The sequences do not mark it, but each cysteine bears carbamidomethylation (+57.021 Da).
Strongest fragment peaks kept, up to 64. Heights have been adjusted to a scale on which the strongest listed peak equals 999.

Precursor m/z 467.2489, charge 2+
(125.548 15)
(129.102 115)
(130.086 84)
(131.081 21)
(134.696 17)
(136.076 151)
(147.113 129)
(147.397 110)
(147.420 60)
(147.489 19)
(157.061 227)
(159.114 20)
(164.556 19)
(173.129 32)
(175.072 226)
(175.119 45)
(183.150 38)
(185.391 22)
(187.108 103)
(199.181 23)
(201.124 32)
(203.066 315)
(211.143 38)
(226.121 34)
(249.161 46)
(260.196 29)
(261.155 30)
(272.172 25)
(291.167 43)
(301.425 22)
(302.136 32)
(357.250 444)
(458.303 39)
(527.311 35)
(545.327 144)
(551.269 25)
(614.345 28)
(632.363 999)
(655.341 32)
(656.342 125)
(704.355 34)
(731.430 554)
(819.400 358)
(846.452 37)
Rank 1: SDVSSTPIK (high)
Chemical formula: C39H68N10O16
Matched intensity: 69%
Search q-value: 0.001
Species: Trichoplusia ni
Measured neutral mass: 932.483 Da
Residues whose order the peaks leave open: none
Labelled peaks: 129.102 (y1-H2O), 130.086 (y1-NH3), 147.113 (y1), 159.114 (internal VS-CO), 175.072 (a2), 183.150 (internal PI-CO), 187.108 (internal VS), 203.066 (b2), 211.143 (internal PI), 260.196 (y2), 302.136 (b3), 357.250 (y3), 458.303 (y4), 527.311 (y5-H2O), 545.327 (y5), 614.345 (y6-H2O), 632.363 (y6), 731.430 (y7), 846.452 (y8)

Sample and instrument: Species listed for the study: Spodoptera frugiperda and Trichoplusia ni. Recorded for this sample: strain: High Five; material: cells; extract: tryptic peptides, high pH reversed-phase prefractionated; method: MaxQuant Andromeda peak list, HCD FTMS. Digested with trypsin. Fragments with a clear isotope pattern were recalculated as singly charged ions.